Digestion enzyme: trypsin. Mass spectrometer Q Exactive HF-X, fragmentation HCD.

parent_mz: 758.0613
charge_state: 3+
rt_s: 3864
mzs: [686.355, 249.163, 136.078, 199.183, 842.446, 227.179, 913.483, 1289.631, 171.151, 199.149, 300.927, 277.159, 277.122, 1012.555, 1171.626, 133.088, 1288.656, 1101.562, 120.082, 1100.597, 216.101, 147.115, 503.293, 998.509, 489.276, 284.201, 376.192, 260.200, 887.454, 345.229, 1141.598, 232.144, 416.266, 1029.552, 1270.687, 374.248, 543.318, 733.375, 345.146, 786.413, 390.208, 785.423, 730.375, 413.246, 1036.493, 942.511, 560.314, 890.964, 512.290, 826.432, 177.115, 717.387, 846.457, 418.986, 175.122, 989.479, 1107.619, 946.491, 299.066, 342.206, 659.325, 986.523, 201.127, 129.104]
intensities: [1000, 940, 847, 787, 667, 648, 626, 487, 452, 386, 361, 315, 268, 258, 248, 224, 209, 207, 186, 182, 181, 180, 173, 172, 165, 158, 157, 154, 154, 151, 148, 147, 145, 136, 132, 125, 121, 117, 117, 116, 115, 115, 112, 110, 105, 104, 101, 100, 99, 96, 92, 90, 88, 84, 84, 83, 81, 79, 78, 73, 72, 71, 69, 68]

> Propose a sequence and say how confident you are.
YLSQEFAYVAASVLAM[Oxidation]HDIK
Confidence: 99%

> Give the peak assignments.
120.082 = Imm-F | 129.104 = y1-18 | 136.078 = Imm-Y | 147.115 = y1 | 249.163 = a2 | 260.200 = y2 | 277.159 = b2 | 284.201 = VLA internal | 345.146 = SQE internal | 512.290 = y4 | 659.325 = y5 | 717.387 = y13^2 | 730.375 = y6 | 826.432 = y15^2 | 890.964 = y16^2 | 942.511 = y8 | 946.491 = y17-17^2 | 998.509 = y18^2 | 1029.552 = y9 | 1100.597 = y10 | 1171.626 = y11 | 1270.687 = y12
Probably mixed in: ILFEVAGVPEDVAR [z=2] - 175.122 = y1 | 227.179 = b2 | 345.229 = y3 | 374.248 = b3 | 503.293 = b4 | 686.355 = y6 | 785.423 = y7 | 842.446 = y8 | 913.483 = y9 | 1012.555 = y10 | 1141.598 = y11